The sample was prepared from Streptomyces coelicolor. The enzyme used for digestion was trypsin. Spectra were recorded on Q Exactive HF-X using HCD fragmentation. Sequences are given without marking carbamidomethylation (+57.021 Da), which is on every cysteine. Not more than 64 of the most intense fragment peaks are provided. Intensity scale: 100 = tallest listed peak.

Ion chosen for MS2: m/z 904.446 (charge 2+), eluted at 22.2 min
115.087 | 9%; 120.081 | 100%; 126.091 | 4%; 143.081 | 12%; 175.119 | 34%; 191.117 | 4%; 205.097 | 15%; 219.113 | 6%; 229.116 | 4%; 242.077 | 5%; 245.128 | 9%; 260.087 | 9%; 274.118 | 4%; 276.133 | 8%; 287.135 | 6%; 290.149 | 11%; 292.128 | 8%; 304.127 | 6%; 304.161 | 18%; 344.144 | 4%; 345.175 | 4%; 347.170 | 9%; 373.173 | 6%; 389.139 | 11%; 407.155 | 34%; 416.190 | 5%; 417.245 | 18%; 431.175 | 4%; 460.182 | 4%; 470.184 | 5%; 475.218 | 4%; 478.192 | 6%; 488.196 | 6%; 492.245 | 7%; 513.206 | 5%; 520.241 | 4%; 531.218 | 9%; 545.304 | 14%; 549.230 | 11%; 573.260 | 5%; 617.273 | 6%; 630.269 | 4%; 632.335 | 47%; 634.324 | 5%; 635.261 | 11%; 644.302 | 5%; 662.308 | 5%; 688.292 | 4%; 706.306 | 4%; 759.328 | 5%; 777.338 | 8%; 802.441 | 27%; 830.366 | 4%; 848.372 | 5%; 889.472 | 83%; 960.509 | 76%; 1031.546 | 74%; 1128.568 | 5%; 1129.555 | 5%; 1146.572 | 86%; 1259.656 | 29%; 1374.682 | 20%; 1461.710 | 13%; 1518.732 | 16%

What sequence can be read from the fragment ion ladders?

Precursor at m/z 904.446 and 2+, hence neutral mass 1806.877 Da.

y series read C-terminus first; origin at water plus a proton (19.018):
y1 175.119: +156.101 = R
y2 304.161: +129.042 = E
y3 417.245: +113.084 = L/I
y4 545.304: +128.059 = Q
y5 632.335: +87.031 = S
y ion 802.441: +170.106 = a gap, perhaps A + V, or G + L/I
y ion 889.472: +87.031 = S
y ion 960.509: +71.037 = A
y ion 1031.546: +71.037 = A
y ion 1146.572: +115.026 = D
y ion 1259.656: +113.084 = L/I
y ion 1374.682: +115.026 = D
y ion 1461.710: +87.028 = S
y ion 1518.732: +57.022 = G
Last y ion to MH+: 289.15 = a gap (residues unknown)

b series, N-terminal end first, starting from the mass of a proton (1.007):
b2 143.081: +142.074 = a gap consistent with A + A
b3 290.149: +147.068 = F
b4 347.170: +57.021 = G
b6 549.230: +202.060 = a gap, perhaps A + M, or D + S
b7 662.308: +113.078 = L/I
b8 777.338: +115.030 = D
b9 848.372: +71.034 = A

So far the sequence reads [gap 142.074]FGSDLDAAS[gap 170.106]SQLER, with masses in place of the unread parts. I and L are not distinguished.

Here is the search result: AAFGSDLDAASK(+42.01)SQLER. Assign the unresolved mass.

142.074 = AA (calculated 142.074)
170.106 = K(+42.01) (calculated 170.106)
The whole peptide comes to 1806.875 Da, against 1806.877 measured.

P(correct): 0.99
Peak annotations:
mz,ion
115.09,a2
120.08,immonium F
126.09,immonium K(ac)-NH3
143.08,b2
175.12,y1
191.12,int(AF-CO)
205.10,int(FG)
219.11,int(AF)
229.12,int(DL)
242.08,int(GSD-H2O)
260.09,int(GSD)
274.12,int(FGS-H2O)
276.13,int(AFG)
287.14,y2-NH3
290.15,b3
292.13,int(FGS)
304.16,y2
344.14,int(DLD)
345.18,int(SK(+42.01)S)
347.17,b4
373.17,int(GSDL)
407.16,int(FGSD)
416.19,b5-H2O
417.25,y3
431.18,int(SDLD)
531.22,b6-H2O
545.30,y4
549.23,b6
632.34,y5
644.30,b7-H2O
662.31,b7
759.33,b8-H2O
777.34,b8
802.44,y6
830.37,b9-H2O
848.37,b9
889.47,y7
960.51,y8
1031.55,y9
1128.57,y10-H2O
1129.56,y10-NH3
1146.57,y10
1259.66,y11
1374.68,y12
1461.71,y13
1518.73,y14